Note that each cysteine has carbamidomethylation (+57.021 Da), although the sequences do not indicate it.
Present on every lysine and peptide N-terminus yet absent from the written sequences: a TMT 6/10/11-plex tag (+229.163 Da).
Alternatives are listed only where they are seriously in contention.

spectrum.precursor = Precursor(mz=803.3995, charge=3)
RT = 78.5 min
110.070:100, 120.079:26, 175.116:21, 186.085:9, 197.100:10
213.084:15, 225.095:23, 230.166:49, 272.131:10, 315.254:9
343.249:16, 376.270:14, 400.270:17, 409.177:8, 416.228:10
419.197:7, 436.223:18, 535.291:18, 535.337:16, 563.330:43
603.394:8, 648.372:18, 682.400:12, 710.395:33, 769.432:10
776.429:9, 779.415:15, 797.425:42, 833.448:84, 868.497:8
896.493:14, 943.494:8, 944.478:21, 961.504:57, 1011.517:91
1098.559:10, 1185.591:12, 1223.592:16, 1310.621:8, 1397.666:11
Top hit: LGYFSVDPDSHQGQIVFNR (confidence 99%)
Matched intensity: 95%; Protein match: Glutamine--tRNA ligase (Qars1, Q8BML9); Residues: 746-764; Species: Mus musculus; Measured neutral mass: 2407.177 Da; Residues whose order the peaks leave open: P8-D9, F17-N18
Peak labels:
110.070:100 = immonium H, 120.079:26 = immonium F, 175.116:21 = y(1), 186.085:9 = int(QG), 197.100:10 = int(SH-CO)
213.084:15 = int(DP), 225.095:23 = int(SH), 230.166:49 = tag ion, 272.131:10 = y(2)-NH3, 315.254:9 = a(1)
343.249:16 = b(1), 376.270:14 = unassigned, 400.270:17 = b(2), 409.177:8 = unassigned, 416.228:10 = unassigned
419.197:7 = y(3)-NH3, 436.223:18 = y(3), 535.291:18 = y(4), 535.337:16 = a(3), 563.330:43 = b(3)
603.394:8 = unassigned, 648.372:18 = y(5), 682.400:12 = a(4), 710.395:33 = b(4), 769.432:10 = a(5)
776.429:9 = y(6), 779.415:15 = b(5)-H2O, 797.425:42 = b(5), 833.448:84 = y(7), 868.497:8 = a(6)
896.493:14 = b(6), 943.494:8 = unassigned, 944.478:21 = y(8)-NH3, 961.504:57 = y(8), 1011.517:91 = b(7)
1098.559:10 = y(9), 1185.591:12 = y(10), 1223.592:16 = b(9), 1310.621:8 = b(10), 1397.666:11 = y(12)

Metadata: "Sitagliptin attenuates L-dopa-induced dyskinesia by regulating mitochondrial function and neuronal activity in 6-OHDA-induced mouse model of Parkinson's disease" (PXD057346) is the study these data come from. Derived from Mus musculus. Sample details: run type: fraction series; material: striatum; mixed conditions: vehicle + L-dopa and sitagliptin + L-dopa; fraction: fraction 01. Digestion: trypsin. These are HCD spectra acquired on Orbitrap Exploris 240.